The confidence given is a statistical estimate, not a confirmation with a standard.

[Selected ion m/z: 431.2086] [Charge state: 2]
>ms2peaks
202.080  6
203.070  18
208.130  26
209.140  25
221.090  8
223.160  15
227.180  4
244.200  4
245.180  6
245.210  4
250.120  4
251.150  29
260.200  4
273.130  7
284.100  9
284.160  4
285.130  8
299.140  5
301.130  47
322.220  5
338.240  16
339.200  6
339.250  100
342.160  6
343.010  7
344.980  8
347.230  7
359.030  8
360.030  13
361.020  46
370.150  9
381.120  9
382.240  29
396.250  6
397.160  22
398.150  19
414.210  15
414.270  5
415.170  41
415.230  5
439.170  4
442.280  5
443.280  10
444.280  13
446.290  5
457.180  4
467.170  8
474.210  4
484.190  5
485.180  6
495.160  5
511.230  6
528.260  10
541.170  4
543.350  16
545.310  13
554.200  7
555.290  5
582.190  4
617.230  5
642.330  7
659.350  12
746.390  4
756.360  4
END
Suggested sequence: DSNYHLL - highly likely
Monoisotopic mass: 860.4028 Da | Bonds covered: 5 of 6 | Protein match: Glutamate dehydrogenase 1, mitochondrial (Glud1, P10860) | Taxon: Rattus norvegicus | Peptide ends: one end was not made by the enzyme | Order not fixed by the main ion series: none
Assigned peaks:
* 382.240 = y(3) +HLL
* 545.310 = y(4) +Y
* 659.350 = y(5) +N
* 746.390 = y(6) +S
* 203.070 = b(2) +DS
* 617.230 = b(5) +NYH
* 642.330 = y(5)-NH3

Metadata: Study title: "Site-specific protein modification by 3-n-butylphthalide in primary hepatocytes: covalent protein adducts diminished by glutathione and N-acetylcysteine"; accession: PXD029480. Sampled organism(s): Rattus norvegicus. Protein digestion was performed with trypsin. Spectrometer: Q Exactive HF-X.